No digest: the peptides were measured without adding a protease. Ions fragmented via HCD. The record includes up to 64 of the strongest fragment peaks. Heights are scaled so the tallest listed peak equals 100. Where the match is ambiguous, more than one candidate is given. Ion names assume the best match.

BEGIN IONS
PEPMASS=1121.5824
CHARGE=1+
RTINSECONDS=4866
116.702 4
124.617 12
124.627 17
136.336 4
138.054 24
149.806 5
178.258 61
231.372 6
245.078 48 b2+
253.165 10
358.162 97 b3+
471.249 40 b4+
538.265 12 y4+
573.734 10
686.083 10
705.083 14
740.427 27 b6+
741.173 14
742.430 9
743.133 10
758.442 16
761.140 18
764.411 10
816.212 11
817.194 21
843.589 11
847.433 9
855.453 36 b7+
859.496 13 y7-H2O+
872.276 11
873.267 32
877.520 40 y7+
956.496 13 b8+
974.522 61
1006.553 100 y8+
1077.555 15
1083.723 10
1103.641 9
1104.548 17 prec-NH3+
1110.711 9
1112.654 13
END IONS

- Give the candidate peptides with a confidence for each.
  - DEILIRDTF (prob. 99%)

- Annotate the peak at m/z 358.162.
  You are looking at b3+ at m/z 358.162, which corresponds to the first 3 residues (DEI), charge 1+.

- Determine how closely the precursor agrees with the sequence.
  The calculated value is m/z 1121.5837, and the resulting error is -1.2 ppm.